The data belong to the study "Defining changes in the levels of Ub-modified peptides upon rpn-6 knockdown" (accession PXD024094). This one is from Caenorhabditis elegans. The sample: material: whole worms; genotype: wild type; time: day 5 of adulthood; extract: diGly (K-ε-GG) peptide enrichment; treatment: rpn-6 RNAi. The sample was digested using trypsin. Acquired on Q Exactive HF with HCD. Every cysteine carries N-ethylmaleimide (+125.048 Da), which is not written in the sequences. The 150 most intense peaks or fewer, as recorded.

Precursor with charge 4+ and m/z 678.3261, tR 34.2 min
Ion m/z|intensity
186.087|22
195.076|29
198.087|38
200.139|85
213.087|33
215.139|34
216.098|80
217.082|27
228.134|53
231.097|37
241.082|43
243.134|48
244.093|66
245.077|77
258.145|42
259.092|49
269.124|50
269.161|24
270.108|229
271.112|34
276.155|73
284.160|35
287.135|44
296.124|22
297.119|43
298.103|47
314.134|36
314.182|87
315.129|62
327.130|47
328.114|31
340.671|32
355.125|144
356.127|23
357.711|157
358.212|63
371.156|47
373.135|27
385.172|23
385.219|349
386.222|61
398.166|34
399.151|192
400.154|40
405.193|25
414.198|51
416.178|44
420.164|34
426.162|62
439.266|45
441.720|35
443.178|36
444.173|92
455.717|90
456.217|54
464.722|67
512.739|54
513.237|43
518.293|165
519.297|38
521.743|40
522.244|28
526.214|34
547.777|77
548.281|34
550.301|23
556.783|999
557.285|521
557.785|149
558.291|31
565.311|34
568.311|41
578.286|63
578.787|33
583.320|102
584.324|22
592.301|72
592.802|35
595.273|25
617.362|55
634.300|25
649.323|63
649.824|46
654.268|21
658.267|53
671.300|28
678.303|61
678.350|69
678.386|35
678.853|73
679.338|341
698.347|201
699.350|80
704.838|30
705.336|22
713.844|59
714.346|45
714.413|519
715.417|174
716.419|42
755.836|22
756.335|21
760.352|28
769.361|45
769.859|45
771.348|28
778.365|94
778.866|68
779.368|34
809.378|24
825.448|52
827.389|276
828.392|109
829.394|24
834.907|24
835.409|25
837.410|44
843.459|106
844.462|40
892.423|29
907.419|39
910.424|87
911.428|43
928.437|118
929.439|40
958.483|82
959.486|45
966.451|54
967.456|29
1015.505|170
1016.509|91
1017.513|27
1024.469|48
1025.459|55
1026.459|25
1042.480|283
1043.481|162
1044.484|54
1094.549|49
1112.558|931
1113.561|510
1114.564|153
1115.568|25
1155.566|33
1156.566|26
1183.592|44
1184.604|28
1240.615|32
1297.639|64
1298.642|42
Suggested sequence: K(gg)AAPTDETNIEEGGAPGDEPVK(gg)EK (confidence 85%)
Formula: C112H180N32O46 | Theoretical neutral mass: 2709.2729 Da | Source protein: Caveolin-1 (cav-1, Q94051) | Location: 51-74 | Protein's organism: Caenorhabditis elegans | Neutral mass: 2709.275 Da
Matched peaks: y2 (276.16), y3 (518.29), y4 (617.36), y5 (714.41), y5²⁺ (357.71), y6 (843.46), y7 (958.48), y8 (1015.51), y9 (1112.56), y9²⁺ (556.78), y10 (1183.59), y10²⁺ (592.30), y11 (1240.62), y12 (1297.64), y12²⁺ (649.32), y13²⁺ (713.84), y14²⁺ (778.37), y15²⁺ (834.91), b2 (314.18), b3 (385.22), b5 (583.32), b6 (698.35), b7 (827.39), b7²⁺ (414.20), b8 (928.44), b8²⁺ (464.72), b9 (1042.48), b9²⁺ (521.74), b10 (1155.57), b10²⁺ (578.29), y2-H2O (258.15), y6-H2O (825.45), y9-H2O (1094.55), y9-H2O²⁺ (547.78), y13-H2O²⁺ (704.84), y14-H2O²⁺ (769.36), b5-H2O (565.31), b6-H2O²⁺ (340.67), b7-H2O (809.38), b7-H2O²⁺ (405.19), b8-H2O (910.42), b8-H2O²⁺ (455.72), b9-H2O (1024.47), b9-NH3 (1025.46), b9-H2O²⁺ (512.74), b11-NH3²⁺ (634.30), b14-NH3²⁺ (755.84), internal-GGA (186.09), internal-TN-H2O (198.09), internal-NI-CO (200.14), internal-ET-H2O (213.09), internal-IE-CO (215.14), internal-TN (216.10), internal-TD (217.08), internal-NI (228.13), internal-ET (231.10), internal-EE-H2O (241.08), internal-IE (243.13), internal-EGG (244.09), internal-DE (245.08), internal-EE (259.09), internal-PGD (270.11), internal-PTD-H2O (296.12), internal-PTD (314.13), internal-EGGA (315.13), internal-EEGG (373.14), internal-APTD (385.17), internal-PGDE (399.15), internal-PVK(gg) (439.27), internal-PTDE (443.18), internal-EPVK(gg) (568.31), internal-PGDEPV (595.27), internal-PTDETN (658.27), internal-PGD+i (271.11), y5²⁺+i (358.21), b3+i (386.22), internal-PGDE+i (400.15), b8-H2O²⁺+i (456.22), b9-H2O²⁺+i (513.24), y3+i (519.30), b9²⁺+i (522.24), y9-H2O²⁺+i (548.28), y9²⁺+i (557.29), y9²⁺+2i (557.79), y9²⁺+3i (558.29), b10²⁺+i (578.79), b5+i (584.32), y10²⁺+i (592.80), y12²⁺+i (649.82), b6+i (699.35), y13-H2O²⁺+i (705.34), y13²⁺+i (714.35), y5+i (715.42), y5+2i (716.42), b14-NH3²⁺+i (756.34), y14-H2O²⁺+i (769.86), y14²⁺+i (778.87), y14²⁺+2i (779.37), b7+i (828.39), b7+2i (829.39), y15²⁺+i (835.41), y6+i (844.46), b8-H2O+i (911.43), b8+i (929.44), y7+i (959.49), y8+i (1016.51), y8+2i (1017.51), b9-NH3+i (1026.46), b9+i (1043.48), b9+2i (1044.48), y9+i (1113.56), y9+2i (1114.56), y9+3i (1115.57), b10+i (1156.57), y10+i (1184.60), y12+i (1298.64)